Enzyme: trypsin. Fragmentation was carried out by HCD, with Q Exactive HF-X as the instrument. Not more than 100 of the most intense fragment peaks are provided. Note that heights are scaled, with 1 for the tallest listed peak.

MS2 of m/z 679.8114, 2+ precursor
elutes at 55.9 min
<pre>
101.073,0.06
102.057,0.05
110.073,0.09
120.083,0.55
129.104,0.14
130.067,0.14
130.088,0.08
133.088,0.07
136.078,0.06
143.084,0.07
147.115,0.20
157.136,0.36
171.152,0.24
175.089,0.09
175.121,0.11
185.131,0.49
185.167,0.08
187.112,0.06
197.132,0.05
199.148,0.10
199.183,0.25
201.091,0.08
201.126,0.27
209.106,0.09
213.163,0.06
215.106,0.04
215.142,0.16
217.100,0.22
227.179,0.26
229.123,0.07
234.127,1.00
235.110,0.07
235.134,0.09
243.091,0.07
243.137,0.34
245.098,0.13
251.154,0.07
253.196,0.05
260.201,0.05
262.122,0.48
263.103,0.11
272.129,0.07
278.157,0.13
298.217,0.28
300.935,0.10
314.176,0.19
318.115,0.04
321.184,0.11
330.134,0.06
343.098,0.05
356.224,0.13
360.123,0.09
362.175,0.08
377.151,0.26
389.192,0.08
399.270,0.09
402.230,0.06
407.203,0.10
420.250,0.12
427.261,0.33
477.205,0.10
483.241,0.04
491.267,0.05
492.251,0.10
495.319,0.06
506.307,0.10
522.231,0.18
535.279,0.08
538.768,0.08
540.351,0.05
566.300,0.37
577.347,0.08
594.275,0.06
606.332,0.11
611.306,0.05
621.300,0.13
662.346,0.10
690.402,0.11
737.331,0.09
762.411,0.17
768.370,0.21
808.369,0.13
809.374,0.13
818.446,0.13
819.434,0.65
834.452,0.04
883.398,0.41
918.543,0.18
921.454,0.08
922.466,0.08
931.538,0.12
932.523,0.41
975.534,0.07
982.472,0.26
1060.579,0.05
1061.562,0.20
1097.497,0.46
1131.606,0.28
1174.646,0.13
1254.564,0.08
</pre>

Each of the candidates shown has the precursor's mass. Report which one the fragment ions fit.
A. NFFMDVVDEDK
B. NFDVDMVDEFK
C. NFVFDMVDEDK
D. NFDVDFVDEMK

(D)
b and y ions matched: 3 for A, 7 for B, 3 for C and 11 for D.

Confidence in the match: 99%
Peak identities:
102.057	immonium E
120.083	immonium F
129.104	y1-H2O
130.088	y1-NH3
147.115	y1
234.127	a2
245.098	b2-NH3
262.122	b2
278.157	y2
330.134	internal-DVD
360.123	b3-NH3
362.175	internal-FDV
377.151	b3
389.192	y3-H2O
407.203	y3
477.205	internal-FDVD
522.231	y4
621.300	y5
768.370	y6
883.398	y7
982.472	y8
1097.497	y9
Likely also present: AILELGGVADVSSK/2 at m/z 679.89, with b2 185.131, b3 298.217, y3 321.184, y4 420.250, b4 427.261, y5 535.279, b5 540.351, y8 762.411, y9 819.434, y10 932.523, y11 1061.562, y12 1174.646